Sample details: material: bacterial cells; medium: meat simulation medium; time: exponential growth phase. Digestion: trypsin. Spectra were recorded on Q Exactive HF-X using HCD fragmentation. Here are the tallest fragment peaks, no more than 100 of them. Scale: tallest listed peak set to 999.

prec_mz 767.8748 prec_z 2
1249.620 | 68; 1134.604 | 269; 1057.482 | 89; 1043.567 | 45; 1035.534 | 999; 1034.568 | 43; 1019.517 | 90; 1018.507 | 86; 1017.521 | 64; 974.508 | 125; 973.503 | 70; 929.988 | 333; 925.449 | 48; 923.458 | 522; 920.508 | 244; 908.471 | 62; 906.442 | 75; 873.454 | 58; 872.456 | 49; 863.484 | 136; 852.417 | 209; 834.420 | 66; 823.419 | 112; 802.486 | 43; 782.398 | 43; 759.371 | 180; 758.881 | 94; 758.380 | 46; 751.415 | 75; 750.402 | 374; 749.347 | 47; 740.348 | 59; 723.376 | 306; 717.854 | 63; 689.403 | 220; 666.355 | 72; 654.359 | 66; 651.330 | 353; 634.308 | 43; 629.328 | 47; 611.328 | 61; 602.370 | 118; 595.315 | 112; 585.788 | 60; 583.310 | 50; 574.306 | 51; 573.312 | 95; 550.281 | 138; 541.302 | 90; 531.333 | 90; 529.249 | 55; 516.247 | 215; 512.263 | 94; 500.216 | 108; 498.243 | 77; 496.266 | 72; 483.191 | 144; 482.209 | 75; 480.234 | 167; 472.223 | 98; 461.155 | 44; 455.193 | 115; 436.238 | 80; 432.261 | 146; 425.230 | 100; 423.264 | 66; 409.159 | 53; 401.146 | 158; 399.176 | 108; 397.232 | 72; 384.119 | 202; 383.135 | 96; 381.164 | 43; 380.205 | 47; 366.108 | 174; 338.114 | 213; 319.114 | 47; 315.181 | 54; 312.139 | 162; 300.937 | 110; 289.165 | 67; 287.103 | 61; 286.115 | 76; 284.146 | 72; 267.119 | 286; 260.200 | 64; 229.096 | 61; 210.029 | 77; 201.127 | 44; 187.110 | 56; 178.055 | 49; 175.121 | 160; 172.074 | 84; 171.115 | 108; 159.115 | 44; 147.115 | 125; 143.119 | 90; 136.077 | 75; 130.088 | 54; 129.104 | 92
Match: GGNGDVNGIVTDFNR, secure
Chemical formula: C63H99N21O24
Theoretical neutral mass: 1533.7172 Da
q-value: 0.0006
Order not shown by the fragments: G1-N3, N7-D12
Peak assignments: 175.121 y1, 229.096 b3, 286.115 b4, 287.103 internal NGD, 289.165 y2, 383.135 b5-18, 384.119 b5-17, 401.146 b5, 436.238 y3, 472.223 a6, 482.209 b6-18, 483.191 b6-17, 500.216 b6, 634.308 y5-18, 1017.521 y9-18, 1018.507 y9-17, 1019.517 y9-17 iso1, 1035.534 y9, 1134.604 y10